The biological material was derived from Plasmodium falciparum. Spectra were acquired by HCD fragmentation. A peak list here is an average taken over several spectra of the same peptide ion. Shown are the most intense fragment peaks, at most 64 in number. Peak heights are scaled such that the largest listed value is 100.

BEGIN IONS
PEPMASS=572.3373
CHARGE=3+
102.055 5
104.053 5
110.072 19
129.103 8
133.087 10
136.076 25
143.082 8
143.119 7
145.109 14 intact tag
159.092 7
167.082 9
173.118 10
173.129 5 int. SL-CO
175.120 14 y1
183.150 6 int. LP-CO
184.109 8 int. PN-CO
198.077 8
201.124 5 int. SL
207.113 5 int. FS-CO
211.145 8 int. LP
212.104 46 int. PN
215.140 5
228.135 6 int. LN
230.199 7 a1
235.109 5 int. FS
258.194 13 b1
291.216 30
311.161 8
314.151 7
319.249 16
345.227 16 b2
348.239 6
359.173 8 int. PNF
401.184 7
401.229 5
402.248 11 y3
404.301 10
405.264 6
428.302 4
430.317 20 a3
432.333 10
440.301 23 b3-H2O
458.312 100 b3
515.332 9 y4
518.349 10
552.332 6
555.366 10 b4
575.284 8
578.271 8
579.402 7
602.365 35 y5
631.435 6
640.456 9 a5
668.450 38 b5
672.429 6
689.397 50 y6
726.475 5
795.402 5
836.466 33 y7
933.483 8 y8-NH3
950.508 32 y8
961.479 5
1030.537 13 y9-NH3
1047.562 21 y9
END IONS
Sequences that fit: {"(+144.10)-ISLPLPNFSSLNLR": 0.99}
Mods: an iTRAQ 4-plex tag on the N-terminus
Calculated monoisotopic mass: 1713.9899 Da
Residues whose order the peaks leave open: N12-L13